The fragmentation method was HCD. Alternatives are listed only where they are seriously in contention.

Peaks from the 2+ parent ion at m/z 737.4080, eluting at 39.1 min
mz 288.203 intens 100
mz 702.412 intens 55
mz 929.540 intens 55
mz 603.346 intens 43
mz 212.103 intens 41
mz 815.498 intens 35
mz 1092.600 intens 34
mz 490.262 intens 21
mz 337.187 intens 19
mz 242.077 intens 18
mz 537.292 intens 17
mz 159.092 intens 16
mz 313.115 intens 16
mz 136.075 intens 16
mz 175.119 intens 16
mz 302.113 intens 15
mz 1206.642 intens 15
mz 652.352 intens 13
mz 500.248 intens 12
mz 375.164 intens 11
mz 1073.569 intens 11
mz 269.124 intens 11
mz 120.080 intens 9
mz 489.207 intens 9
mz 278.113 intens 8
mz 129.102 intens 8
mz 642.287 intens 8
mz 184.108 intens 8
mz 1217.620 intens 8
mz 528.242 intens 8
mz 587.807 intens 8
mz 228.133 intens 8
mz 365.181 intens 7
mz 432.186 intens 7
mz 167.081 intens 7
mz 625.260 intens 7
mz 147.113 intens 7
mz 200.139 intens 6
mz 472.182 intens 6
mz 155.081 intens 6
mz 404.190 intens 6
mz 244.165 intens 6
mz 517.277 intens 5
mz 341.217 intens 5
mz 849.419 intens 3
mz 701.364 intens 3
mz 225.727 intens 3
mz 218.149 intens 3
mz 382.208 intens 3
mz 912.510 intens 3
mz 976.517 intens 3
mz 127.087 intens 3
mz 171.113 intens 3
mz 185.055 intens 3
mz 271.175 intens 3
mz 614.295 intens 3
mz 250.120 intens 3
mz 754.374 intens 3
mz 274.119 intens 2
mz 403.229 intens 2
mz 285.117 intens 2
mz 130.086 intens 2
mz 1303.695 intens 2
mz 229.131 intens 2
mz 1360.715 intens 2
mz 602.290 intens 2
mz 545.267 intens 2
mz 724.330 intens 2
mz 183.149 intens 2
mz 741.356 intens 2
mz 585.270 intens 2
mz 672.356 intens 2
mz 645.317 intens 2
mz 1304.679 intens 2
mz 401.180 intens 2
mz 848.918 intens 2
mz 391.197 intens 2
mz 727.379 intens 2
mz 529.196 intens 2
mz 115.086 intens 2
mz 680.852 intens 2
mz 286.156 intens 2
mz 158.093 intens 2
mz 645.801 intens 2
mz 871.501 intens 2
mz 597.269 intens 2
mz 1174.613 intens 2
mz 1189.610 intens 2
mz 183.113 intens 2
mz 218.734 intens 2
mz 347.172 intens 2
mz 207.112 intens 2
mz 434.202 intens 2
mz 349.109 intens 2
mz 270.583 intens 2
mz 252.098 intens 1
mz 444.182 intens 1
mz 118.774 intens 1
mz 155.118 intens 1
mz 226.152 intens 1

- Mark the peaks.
  175.119 = y1 +R; 288.203 = y2 +L; 403.229 = y3 +D; 490.262 = y4 +S; 603.346 = y5 +I; 702.412 = y6 +V; 815.498 = y7 +L; 929.540 = y8 +N; 1092.600 = y9 +Y; 1206.642 = y10 +N; 1303.695 = y11 +P; 652.352 = y11(2+); 1360.715 = y12 +G; 171.113 = b2 +LG; 382.208 = b4 +PN; 545.267 = b5 +Y; 158.093 = y1-NH3; 271.175 = y2-NH3; 912.510 = y8-NH3; 1189.610 = y10-NH3; 672.356 = y12-NH3(2+); 365.181 = b4-NH3; 528.242 = b5-NH3; 642.287 = b6-NH3; 517.277 = a5; 127.087 = internal GP-CO; 155.081 = internal GP; 184.108 = internal PN-CO; 200.139 = internal NL-CO; 212.103 = internal PN; 228.133 = internal NL; 250.120 = internal NY-CO; 269.124 = internal GPN; 278.113 = internal NY; 375.164 = internal PNY; 391.197 = internal YNL; 432.186 = internal GPNY; 489.207 = internal PNYN; 602.290 = internal PNYNL; 701.364 = internal PNYNLV; 136.075 = Y immonium

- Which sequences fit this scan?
  LGPNYNLVISDLR
Conf.: almost certain
Other possibilities: none in contention

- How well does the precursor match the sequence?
  theoretical_mz=737.4066; error=+1.8 ppm.

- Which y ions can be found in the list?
  y1, y2, y3, y4, y5, y6, y7, y8, y9, y10, y11 and y12.